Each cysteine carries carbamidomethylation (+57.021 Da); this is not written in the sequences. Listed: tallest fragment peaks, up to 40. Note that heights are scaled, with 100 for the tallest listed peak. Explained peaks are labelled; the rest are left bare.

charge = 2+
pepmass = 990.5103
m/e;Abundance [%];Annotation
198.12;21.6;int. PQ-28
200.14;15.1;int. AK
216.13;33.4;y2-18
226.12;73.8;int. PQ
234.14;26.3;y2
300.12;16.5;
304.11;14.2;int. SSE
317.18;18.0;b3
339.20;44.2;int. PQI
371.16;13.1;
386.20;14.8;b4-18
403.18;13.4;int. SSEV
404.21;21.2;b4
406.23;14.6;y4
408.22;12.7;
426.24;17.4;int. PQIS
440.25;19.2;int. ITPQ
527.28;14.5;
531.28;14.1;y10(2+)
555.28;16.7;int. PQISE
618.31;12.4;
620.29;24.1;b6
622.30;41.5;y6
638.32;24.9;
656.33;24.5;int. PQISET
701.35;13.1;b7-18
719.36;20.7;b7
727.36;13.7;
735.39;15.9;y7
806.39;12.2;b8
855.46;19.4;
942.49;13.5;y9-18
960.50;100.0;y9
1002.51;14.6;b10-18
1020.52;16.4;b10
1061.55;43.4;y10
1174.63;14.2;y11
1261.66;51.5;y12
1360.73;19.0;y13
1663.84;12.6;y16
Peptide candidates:
1) TSKSSEVSITPQISETAKS (prob. 99%)
PTMs: none
Molecular formula: C82H142N22O34
Theoretical neutral mass: 1979.0059 Da
Mass error: +0.1 ppm
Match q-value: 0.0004
Source protein: Synaptonemal complex protein 4 (syp-4, Q9N5K3)
Observed mass: 1979.006 Da
Order not fixed by the main ion series: T1-K3, S5-E6, P11-Q12, S14-E15, T16-A17, K18-S19

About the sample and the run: The sample derives from Caenorhabditis elegans. Conditions of this sample: strain: syp-4::ha(ie29); gfp::cosa-1(meIs8); genotype: HA-tagged SYP-4, GFP-tagged COSA-1; material: meiotic nuclei from germline; time: young adult (48 hours after L1); medium: peptone-enriched nematode growth medium with E. coli OP50; treatment: bait: anti-HA antibody (SYP-4::HA); extract: anti-HA immunoprecipitation, in-gel digestion. The proteins were cleaved with chymotrypsin.